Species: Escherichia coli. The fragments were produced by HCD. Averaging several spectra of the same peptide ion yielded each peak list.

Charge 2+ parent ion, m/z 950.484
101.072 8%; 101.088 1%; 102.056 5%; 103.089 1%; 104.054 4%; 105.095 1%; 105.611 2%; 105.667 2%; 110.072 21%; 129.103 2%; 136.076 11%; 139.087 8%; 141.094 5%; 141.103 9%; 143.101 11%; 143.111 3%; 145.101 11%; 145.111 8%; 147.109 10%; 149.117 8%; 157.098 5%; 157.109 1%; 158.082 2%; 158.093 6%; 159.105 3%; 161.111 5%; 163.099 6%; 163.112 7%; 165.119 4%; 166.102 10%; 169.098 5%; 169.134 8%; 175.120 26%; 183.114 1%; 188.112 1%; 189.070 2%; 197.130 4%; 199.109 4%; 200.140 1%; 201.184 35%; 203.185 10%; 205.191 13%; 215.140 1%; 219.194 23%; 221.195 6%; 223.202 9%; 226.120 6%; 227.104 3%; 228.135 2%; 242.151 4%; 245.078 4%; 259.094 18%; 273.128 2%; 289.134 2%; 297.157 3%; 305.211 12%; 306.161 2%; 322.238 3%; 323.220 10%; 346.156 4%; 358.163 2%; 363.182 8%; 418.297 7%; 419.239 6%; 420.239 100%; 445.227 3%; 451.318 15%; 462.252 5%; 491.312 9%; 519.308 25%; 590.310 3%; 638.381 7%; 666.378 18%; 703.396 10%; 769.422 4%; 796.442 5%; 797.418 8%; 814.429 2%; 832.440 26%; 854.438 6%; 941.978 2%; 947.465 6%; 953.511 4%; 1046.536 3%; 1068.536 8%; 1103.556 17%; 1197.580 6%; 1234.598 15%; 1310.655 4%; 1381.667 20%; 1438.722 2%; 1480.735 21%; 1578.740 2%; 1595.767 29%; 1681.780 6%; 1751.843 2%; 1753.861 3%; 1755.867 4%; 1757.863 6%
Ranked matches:
1) [iTRAQ8plex]-DVFMGVDELQVGMR (prob. 99%)
PTMs: an iTRAQ 8-plex tag on the N-terminus
Calculated mass: 1898.9537 Da
Share of listed intensity explained: 52%
Bond coverage: 13 of 13
Protein: FKBP-type peptidyl-prolyl cis-trans isomerase SlyD (slyD, P0A9K9)
Residues: 82-95
Taxon: Escherichia coli
Fragment assignments: imm(Q) (101.072); imm(E) (102.056); imm(M) (104.054); GV-CO internal (129.103); GV internal (157.098); y(1)-H2O (157.109); y(1)-NH3 (158.093); y(1) (175.120); MG internal (189.070); QV-CO internal (200.140); QV internal (228.135); LQ internal (242.151); DE internal (245.078); y(2)-NH3 (289.134); tag ion (305.211); y(2) (306.161); y(3)-NH3 (346.156); DEL internal (358.163); y(3) (363.182); b(1) (420.239); y(4)-NH3 (445.227); y(4) (462.252); a(2) (491.312); b(2) (519.308); y(5) (590.310); a(3) (638.381); b(3) (666.378); y(6) (703.396); a(4) (769.422); b(4) (797.418); y(7)-H2O (814.429); y(7) (832.440); b(5) (854.438); parent-NH3^2+ (941.978); y(8) (947.465); b(6) (953.511); y(9) (1046.536); b(7) (1068.536); y(10) (1103.556); b(8) (1197.580); y(11) (1234.598); b(9) (1310.655); y(12) (1381.667); b(10) (1438.722); y(13) (1480.735)